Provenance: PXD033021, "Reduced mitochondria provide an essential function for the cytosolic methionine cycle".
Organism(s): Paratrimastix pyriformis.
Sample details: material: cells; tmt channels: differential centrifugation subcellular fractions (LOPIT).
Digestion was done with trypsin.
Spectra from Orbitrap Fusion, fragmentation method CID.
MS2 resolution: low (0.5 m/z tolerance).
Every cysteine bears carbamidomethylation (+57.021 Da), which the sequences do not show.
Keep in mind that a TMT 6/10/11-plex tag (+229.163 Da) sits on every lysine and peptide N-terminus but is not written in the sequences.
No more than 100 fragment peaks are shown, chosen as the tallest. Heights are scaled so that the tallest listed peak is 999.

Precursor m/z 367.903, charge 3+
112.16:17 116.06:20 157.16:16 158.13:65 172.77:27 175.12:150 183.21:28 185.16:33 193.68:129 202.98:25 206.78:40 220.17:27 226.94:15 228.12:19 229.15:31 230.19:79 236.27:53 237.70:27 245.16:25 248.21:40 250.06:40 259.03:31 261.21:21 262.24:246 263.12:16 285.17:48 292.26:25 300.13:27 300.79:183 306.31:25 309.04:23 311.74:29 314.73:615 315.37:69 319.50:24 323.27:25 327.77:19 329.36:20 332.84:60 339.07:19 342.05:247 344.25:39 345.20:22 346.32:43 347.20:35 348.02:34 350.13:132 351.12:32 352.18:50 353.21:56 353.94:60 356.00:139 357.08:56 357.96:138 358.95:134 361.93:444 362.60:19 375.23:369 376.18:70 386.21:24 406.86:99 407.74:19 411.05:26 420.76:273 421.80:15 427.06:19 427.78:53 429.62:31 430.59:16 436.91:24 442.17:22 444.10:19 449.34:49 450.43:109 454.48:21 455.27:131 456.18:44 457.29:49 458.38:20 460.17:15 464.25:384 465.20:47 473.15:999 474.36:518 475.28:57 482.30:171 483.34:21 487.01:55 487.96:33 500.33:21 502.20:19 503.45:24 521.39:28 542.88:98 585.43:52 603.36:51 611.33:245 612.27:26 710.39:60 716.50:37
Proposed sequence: RLEVLSR
Assignment confidence: very high, 99%
Modifications: only the fixed ones | Monoisotopic mass: 1100.6869 Da | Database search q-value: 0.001 | Measured neutral mass: 1100.687 Da | Residues whose order the peaks leave open: none
Fragment assignments: 175.12 (y1), 193.68 (b1++), 262.24 (y2), 314.73 (b3++), 361.93 (p-H2O+++), 375.23 (y3), 376.18 (y3 iso1), 386.21 (b1), 420.76 (b5++), 455.27 (b6-H2O++), 464.25 (b6++), 482.30 (b2-NH3), 483.34 (b2-NH3 iso1), 603.36 (y5), 611.33 (b3-NH3), 612.27 (b3-NH3 iso1), 716.50 (y6)